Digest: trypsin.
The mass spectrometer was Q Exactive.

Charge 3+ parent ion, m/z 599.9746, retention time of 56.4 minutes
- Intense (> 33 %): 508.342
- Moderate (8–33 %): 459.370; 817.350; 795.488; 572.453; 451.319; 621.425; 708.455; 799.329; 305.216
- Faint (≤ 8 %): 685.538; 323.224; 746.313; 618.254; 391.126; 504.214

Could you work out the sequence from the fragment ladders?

The 3+ precursor at m/z 599.9746 corresponds to a neutral mass of 1796.902 Da.

Beginning at water plus a proton (19.018), read the y ions from the C-terminus:
y1 451.319: +432.301 = K(+304.21)
y2 508.342: +57.023 = G
y3 621.425: +113.083 = L/I
y4 708.455: +87.030 = S
y5 795.488: +87.033 = S
Between the last y ion and the whole peptide (MH+): 1002.42 = a gap, left open

Here is the b series, read from the N-terminus and starting from a proton (1.007):
b(n) 391.126: +390.119 = a gap, left open
b(n) 504.214: +113.088 = L/I
b(n) 618.254: +114.040 = N
b(n) 746.313: +128.059 = Q
b(n) 817.350: +71.037 = A

From b 817.350, y 795.488 and the neutral mass: 186.08 = W

Sequence with mass gaps: <gap 390.119>LNQAWSSLGK(+304.21). L is written for L/I.

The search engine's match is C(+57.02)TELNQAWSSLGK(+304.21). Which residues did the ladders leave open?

- C(+57.02)TE: calculated 390.121, observed 390.119
Whole peptide: calculated 1796.905 Da, measured 1796.902.

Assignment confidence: very high
Assigned peaks:
tag ion: 305.216
b3: 391.126
y1: 451.319
b4: 504.214
y2: 508.342
b5: 618.254
y3: 621.425
y4: 708.455
b6: 746.313
y5: 795.488
b7: 817.350